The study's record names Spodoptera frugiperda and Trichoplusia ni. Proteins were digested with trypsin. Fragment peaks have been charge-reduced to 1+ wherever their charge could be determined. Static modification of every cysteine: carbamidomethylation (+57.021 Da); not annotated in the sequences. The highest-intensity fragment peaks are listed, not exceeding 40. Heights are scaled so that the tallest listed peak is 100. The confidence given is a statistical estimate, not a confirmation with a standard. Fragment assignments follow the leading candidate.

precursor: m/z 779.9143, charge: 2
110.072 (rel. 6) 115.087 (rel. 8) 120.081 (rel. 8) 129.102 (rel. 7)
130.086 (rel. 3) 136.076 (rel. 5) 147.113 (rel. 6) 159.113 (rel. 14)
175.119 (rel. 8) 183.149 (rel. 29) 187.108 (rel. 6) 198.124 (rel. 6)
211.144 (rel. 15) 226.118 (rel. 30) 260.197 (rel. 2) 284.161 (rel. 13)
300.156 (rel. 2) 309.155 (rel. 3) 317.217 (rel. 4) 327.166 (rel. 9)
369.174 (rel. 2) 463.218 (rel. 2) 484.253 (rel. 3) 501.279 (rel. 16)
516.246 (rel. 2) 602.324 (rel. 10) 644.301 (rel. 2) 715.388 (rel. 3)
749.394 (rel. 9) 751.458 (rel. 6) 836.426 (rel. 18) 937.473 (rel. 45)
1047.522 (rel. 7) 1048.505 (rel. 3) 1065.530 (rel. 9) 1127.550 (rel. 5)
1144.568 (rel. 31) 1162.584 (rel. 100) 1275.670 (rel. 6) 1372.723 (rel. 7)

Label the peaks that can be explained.
y1 175.119 | y4 501.279 | y5 602.324 | y6 749.394 | y7 836.426 | y8 937.473 | y9 1065.530 | y10 1162.584 | y11 1275.670 | y12 1372.723 | b2 187.108 | b3 284.161 | y4-NH3 484.253 | y9-H2O 1047.522 | y9-NH3 1048.505 | y10-H2O 1144.568 | a2 159.113 | int(PL-CO) 183.149 | int(PQ-CO) 198.124 | int(PL) 211.144 | int(PQ) 226.118 | int(PQT-H2O) 309.155 | int(PQT) 327.166 | immonium F 120.081

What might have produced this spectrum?
SVPLPQTSFTPQTR (confident, 99%)